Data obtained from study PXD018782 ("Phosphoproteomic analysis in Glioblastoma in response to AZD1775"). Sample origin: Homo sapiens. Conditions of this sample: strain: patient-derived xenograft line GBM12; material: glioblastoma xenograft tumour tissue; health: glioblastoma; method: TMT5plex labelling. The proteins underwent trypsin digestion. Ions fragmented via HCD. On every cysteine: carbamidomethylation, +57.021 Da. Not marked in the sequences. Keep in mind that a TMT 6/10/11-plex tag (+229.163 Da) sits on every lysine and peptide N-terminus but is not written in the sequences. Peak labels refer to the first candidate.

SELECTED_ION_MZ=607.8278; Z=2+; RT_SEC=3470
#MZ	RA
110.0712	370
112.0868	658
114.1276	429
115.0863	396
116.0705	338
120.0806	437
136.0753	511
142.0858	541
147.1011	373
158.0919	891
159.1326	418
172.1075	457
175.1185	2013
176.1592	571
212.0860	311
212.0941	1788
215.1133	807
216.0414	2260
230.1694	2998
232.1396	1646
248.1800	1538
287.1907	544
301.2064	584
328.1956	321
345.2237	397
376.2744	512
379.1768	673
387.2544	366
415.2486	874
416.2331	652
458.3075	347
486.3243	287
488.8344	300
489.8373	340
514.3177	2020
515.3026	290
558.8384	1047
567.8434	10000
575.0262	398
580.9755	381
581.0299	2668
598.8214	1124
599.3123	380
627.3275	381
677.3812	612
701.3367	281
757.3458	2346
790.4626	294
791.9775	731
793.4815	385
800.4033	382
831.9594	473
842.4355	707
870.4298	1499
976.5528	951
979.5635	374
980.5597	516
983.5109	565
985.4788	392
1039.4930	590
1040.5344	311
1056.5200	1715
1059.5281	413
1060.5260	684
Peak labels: 175.12 -> y1 +R, 232.14 -> y2 +G, 345.22 -> y3 +L, 458.31 -> y4 +I, 701.34 -> y5 +Y(+79.97), 800.40 -> y6 +V, 287.19 -> b1 +G, 415.25 -> b2 +Q, 514.32 -> b3 +V, 757.35 -> b4 +Y(+79.97), 870.43 -> b5 +I, 983.51 -> b6 +L, 1040.53 -> b7 +G, 158.09 -> y1-17, 215.11 -> y2-17, 328.20 -> y3-17, 387.25 -> a2, 486.32 -> a3, 842.44 -> a5, 558.84 -> p-98^2, 598.82 -> p-18^2, 599.31 -> p-17^2, 112.09 -> imm(R-17), 136.08 -> imm(Y), 216.04 -> imm(Y(ph)), 230.17 -> intact tag
Candidates:
#1 GQVY(+79.97)ILGR: high
Chemical formula: C49[13C]4H89N13[15N]O16P
Theoretical neutral mass: 1213.6423 Da
Mass error: -1.0 ppm
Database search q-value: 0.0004
Protein: Argininosuccinate synthase (ASS1, P00966)
Location: 356-363
Organism: Homo sapiens